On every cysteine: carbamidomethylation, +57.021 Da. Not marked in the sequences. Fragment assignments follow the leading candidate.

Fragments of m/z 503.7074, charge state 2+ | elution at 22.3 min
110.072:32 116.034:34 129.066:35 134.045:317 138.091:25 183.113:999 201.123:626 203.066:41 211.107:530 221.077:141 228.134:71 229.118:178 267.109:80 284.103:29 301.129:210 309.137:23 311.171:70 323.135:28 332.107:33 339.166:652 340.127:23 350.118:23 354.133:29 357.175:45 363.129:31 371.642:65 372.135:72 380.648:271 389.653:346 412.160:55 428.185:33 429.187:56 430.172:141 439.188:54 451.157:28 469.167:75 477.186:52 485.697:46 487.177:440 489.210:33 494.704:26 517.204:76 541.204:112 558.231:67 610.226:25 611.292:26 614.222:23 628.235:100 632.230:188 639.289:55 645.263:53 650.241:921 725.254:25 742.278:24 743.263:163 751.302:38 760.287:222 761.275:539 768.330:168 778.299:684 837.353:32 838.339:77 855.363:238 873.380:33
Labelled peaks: 110.072 -> immonium H, 116.034 -> y1-H2O, 134.045 -> y1, 201.123 -> a2, 203.066 -> y2-H2O, 211.107 -> b2-H2O, 221.077 -> y2, 228.134 -> int. VQ, 229.118 -> b2, 267.109 -> int. HE, 301.129 -> int. YH, 332.107 -> y3-H2O, 339.166 -> b3-H2O, 350.118 -> y3, 357.175 -> b3, 380.648 -> y6-H2O++, 389.653 -> y6++, 412.160 -> int. YHE-H2O, 428.185 -> b7-H2O++, 429.187 -> int. QYH, 430.172 -> int. YHE, 439.188 -> y7++, 469.167 -> y4-H2O, 487.177 -> y4, 494.704 -> precursor-H2O++, 517.204 -> int. YHES, 558.231 -> int. QYHE, 632.230 -> y5-H2O, 639.289 -> b5-H2O, 650.241 -> y5, 760.287 -> y6-H2O, 761.275 -> y6-NH3, 768.330 -> b6-H2O, 778.299 -> y6, 855.363 -> b7-H2O, 873.380 -> b7
Call: EVQYHESD
Estimated probability: 0.99
Modified residues: none
Calculated monoisotopic mass: 1005.4040 Da
Share of listed intensity explained: 77%
Cleavages seen: 7 of 7

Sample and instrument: Source organism: Homo sapiens. Frag. method: HCD.